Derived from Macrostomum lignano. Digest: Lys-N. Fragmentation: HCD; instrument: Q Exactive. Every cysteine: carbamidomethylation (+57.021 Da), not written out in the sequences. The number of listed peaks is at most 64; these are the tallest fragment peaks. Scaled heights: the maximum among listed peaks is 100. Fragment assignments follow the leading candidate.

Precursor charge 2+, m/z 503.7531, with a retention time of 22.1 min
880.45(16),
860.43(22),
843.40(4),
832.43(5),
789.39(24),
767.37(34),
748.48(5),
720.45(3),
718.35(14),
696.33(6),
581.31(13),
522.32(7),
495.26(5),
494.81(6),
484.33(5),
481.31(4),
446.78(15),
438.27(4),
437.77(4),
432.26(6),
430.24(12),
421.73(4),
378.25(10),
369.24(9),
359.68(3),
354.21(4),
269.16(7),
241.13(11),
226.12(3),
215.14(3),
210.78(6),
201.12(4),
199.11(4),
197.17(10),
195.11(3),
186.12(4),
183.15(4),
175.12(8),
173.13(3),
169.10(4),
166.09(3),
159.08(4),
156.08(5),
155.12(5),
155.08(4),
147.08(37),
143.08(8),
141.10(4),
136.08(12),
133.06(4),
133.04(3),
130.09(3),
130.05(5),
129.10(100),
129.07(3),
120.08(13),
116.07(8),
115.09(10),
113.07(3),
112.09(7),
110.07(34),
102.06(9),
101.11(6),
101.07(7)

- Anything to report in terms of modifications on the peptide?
  No modification to report.

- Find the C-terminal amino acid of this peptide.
  Glycine, symbol G.

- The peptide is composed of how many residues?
  Its length is 11 residues.

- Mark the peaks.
  147.08,y2 +AG
186.12,b2 +KG
432.26,b4 +FV
718.35,b7 +NGD
359.68,b7++
789.39,b8 +A
860.43,b9 +A
129.07,y2-H2O
169.10,b2-NH3
843.40,b9-NH3
101.11,a1
832.43,a9
120.08,imm F

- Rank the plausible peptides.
  #1 KGFVNGDAAAG | 0.99